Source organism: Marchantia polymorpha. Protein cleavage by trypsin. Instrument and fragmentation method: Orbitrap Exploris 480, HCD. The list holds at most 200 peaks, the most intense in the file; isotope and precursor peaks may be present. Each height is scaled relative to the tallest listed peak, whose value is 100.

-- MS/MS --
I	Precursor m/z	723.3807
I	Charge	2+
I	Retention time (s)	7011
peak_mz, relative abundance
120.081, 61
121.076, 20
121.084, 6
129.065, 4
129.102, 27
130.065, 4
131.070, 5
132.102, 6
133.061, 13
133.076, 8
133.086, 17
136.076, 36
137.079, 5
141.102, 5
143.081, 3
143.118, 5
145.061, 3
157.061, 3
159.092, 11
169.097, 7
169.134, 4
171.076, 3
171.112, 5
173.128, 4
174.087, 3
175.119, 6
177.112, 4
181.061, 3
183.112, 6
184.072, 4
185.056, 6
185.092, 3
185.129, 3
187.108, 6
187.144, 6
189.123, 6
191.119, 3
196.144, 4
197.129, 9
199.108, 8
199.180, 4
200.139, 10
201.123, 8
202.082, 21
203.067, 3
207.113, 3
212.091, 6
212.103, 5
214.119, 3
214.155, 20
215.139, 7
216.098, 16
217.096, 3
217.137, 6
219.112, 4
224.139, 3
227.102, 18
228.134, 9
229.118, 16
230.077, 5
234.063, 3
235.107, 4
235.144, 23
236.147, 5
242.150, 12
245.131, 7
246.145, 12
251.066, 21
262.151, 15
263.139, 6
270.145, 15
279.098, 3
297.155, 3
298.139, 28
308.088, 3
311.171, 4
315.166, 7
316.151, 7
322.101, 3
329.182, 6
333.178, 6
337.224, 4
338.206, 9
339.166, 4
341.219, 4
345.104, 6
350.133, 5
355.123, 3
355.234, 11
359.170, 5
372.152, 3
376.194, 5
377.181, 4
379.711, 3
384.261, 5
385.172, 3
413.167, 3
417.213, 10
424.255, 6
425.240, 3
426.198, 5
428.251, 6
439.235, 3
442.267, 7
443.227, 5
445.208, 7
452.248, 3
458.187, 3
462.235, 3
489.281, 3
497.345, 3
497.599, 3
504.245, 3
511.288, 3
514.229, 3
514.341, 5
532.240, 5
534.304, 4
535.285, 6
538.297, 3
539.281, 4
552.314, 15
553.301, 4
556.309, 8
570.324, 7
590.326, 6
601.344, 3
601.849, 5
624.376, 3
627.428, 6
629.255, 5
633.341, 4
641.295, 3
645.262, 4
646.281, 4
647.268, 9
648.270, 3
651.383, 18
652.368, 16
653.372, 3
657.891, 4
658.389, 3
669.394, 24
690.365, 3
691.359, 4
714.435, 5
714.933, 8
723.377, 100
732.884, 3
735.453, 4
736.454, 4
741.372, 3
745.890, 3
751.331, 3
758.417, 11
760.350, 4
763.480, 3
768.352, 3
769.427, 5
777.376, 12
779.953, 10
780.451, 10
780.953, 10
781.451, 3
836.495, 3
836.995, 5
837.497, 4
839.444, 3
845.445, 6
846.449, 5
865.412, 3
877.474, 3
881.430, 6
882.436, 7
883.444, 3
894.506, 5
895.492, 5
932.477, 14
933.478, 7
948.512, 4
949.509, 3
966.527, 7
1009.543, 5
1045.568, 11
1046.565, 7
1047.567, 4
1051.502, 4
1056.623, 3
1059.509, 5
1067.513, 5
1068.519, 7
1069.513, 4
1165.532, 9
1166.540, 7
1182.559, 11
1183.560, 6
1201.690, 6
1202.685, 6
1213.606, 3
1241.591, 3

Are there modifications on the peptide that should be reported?
No, none.

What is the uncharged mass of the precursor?
The m/z less the proton mass (1.00728), all multiplied by 2, is 1444.747 Da.

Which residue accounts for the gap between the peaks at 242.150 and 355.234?
The spacing of 113.084 matches leucine or isoleucine (L/I), whose residue mass is 113.084.

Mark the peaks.
mz,ion
120.081,imm. F
298.139,PEA internal
669.394,b(6)
214.155,a(2)
651.383,b(6)-18
229.118,y(2)-17
652.368,b(6)-17
552.314,b(5)-18
242.150,b(2)
777.376,y(7)
246.145,y(2)
355.234,b(3)
338.206,b(3)-17
228.134,y(2)-18
570.324,b(5)
445.208,PEAF internal
315.166,y(3)-18
966.527,b(9)
442.267,b(4)
316.151,y(3)-17
329.182,LSQ internal
121.084,imm. F 13C
333.178,y(3)
428.251,LSQV internal
424.255,b(4)-18
132.102,y(1)
895.492,b(8)
532.240,PEAFS internal
760.350,y(7)-17
311.171,LSQ-18 internal
337.224,b(3)-18
646.281,PEAFSN internal
948.512,b(9)-18
553.301,b(5)-17
653.372,b(6)-17 13C
877.474,b(8)-18
949.509,b(9)-18 13C
224.139,b(2)-18
425.240,b(4)-17
462.235,y(4)-18

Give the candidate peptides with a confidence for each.
- QILSQVPEAFSNL, confident, 99%

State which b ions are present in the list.
b2, b3, b4, b5, b6, b8 and b9.

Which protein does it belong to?
Kinesin motor domain-containing protein (AXG93_3242s1210, A0A176WHD9), residues 1186 to 1198 (shared; other genes: 1).